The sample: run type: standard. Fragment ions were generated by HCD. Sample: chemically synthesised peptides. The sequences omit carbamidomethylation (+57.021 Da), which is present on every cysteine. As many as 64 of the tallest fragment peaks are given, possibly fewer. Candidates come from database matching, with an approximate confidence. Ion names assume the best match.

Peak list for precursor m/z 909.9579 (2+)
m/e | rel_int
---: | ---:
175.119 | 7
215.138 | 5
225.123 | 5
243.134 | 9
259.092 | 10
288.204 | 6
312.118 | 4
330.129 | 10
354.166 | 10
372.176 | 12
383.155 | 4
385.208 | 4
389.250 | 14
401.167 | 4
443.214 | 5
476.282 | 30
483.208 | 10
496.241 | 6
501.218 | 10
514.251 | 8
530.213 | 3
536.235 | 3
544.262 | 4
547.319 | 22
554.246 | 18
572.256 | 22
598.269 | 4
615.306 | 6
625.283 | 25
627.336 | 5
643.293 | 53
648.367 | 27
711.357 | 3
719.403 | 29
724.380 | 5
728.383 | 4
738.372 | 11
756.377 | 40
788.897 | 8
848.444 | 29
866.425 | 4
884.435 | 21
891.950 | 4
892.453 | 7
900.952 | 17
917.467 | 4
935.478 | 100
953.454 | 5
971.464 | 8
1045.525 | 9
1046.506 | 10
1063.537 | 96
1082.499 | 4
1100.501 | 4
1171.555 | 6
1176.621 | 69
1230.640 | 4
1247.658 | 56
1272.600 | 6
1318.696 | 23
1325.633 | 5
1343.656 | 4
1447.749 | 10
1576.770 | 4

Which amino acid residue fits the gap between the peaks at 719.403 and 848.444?
It works out to 129.041, which fits glutamate (E) (residue mass 129.043).

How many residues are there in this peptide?
Length: 17 residues.

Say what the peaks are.
- 175.119: y1 +R
- 288.204: y2 +L
- 389.250: y3 +T
- 476.282: y4 +S
- 547.319: y5 +A
- 648.367: y6 +T
- 719.403: y7 +A
- 848.444: y8 +E
- 935.478: y9 +S
- 1063.537: y10 +Q
- 1176.621: y11 +L
- 1247.658: y12 +A
- 1318.696: y13 +A
- 1447.749: y14 +E
- 724.380: y14²⁺
- 1576.770: y15 +E
- 788.897: y15²⁺
- 243.134: b2 +EL
- 372.176: b3 +E
- 501.218: b4 +E
- 572.256: b5 +A
- 643.293: b6 +A
- 756.377: b7 +L
- 884.435: b8 +Q
- 971.464: b9 +S
- 1100.501: b10 +E
- 1171.555: b11 +A
- 1272.600: b12 +T
- 917.467: y9-H2O
- 1045.525: y10-H2O
- 1046.506: y10-NH3
- 1230.640: y12-NH3
- 225.123: b2-H2O
- 354.166: b3-H2O
- 483.208: b4-H2O
- 554.246: b5-H2O
- 625.283: b6-H2O
- 738.372: b7-H2O
- 866.425: b8-H2O
- 953.454: b9-H2O
- 1082.499: b10-H2O
- 1325.633: b13-H2O
- 215.138: a2
- 544.262: a5
- 728.383: a7
- 900.952: p-H2O²⁺
- 259.092: int. EE
- 312.118: int. EEA-H2O
- 330.129: int. EEA
- 385.208: int. EAAL
- 401.167: int. EEAA
- 443.214: int. LEEA

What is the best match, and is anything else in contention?
- ELEEAALQSEATASTLR 0.99

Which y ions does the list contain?
y1, y2, y3, y4, y5, y6, y7, y8, y9, y10, y11, y12, y13, y14 and y15.

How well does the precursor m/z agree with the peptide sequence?
With a calculated m/z of 909.9576, the error comes to +0.3 ppm.